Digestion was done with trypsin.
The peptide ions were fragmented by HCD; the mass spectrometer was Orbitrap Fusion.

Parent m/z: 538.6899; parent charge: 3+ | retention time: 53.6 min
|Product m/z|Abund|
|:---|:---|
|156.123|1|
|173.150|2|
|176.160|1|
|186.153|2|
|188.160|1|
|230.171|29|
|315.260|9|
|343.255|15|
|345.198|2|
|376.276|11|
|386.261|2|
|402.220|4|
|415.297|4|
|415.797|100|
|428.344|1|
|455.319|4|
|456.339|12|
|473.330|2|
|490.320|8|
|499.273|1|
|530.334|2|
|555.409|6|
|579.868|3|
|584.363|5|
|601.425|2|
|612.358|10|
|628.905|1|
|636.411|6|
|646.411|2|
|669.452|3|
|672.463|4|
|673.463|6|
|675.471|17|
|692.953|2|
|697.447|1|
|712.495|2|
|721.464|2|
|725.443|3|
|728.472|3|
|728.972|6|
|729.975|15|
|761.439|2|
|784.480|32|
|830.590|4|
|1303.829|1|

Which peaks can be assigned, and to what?
y1 at 376.276, y3 at 830.590, y3^2 at 415.797, y5^2 at 530.334, y6^2 at 579.868, y7^2 at 636.411, b1 at 343.255, b2 at 456.339, b3 at 555.409, b4 at 669.452, b5 at 784.480, a1 at 315.260, a2 at 428.344, internal-PK(+229.16) at 455.319, tag ion at 230.171

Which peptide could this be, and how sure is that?
  (+229.16)-ILVNDPK(+229.16)K(+229.16) | 98%
Another precursor seems to contribute: (+229.16)-DGPILQDGVNK(+229.16) (3+), giving b2 at 402.220, y2 at 490.320, b3 at 499.273, b4 at 612.358, y4 at 646.411, b5 at 725.443, y5 at 761.439